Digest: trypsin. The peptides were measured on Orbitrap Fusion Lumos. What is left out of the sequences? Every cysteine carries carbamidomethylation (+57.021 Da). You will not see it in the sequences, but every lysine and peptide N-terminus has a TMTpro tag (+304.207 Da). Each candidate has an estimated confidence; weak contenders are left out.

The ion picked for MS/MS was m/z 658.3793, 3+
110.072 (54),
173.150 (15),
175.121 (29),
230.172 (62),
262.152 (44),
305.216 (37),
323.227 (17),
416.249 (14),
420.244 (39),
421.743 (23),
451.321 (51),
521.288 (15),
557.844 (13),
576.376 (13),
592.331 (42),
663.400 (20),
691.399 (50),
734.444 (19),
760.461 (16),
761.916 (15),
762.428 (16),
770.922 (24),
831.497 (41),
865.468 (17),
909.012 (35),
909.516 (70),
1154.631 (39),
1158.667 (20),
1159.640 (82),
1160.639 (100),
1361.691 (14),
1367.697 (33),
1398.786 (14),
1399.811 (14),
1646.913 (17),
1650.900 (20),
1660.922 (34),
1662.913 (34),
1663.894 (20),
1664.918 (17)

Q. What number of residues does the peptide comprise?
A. It has 13 residues.

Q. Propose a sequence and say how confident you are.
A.
#1 DTAVPRPTPPADK (probable)

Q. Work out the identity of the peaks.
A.
  451.321 y1
  734.444 y4
  831.497 y5
  416.249 y5++
  420.244 b1
  521.288 b2
  592.331 b3
  691.399 b4
  761.916 b12++
  663.400 a4
  305.216 whole tag